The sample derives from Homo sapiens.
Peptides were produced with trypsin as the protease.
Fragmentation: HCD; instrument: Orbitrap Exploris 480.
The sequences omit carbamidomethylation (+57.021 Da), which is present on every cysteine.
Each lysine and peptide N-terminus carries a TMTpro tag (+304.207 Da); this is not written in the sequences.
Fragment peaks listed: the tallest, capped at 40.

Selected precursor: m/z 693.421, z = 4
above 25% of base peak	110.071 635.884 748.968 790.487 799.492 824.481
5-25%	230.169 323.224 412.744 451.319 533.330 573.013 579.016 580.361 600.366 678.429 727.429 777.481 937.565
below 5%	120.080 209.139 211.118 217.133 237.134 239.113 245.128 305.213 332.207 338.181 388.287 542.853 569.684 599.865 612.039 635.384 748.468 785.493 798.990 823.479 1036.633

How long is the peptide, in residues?
Peptide length = 16 residues.

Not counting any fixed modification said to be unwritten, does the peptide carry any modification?
No modifications to list.

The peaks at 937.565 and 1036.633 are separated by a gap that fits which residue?
Between the peaks lies a gap of 99.068, matching valine (V), for which the residue mass is 99.068.

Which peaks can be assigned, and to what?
{"110.071": "H immonium", "120.080": "F immonium", "209.139": "int. HV-CO", "211.118": "int. TH-CO", "217.133": "int. PF-CO", "237.134": "int. HV", "239.113": "int. TH", "245.128": "int. PF", "305.213": "tag ion", "338.181": "int. THV", "412.744": "y4²⁺", "451.319": "y1", "542.853": "b4²⁺", "579.016": "b10³⁺", "580.361": "y2", "600.366": "b5²⁺", "612.039": "b11³⁺", "635.884": "b6²⁺", "727.429": "y3", "748.968": "b8²⁺", "790.487": "b9-H2O²⁺", "799.492": "b9²⁺", "824.481": "y4", "937.565": "y5", "1036.633": "y6"}

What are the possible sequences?
1. KFSLDALITHVLPFEK | very strong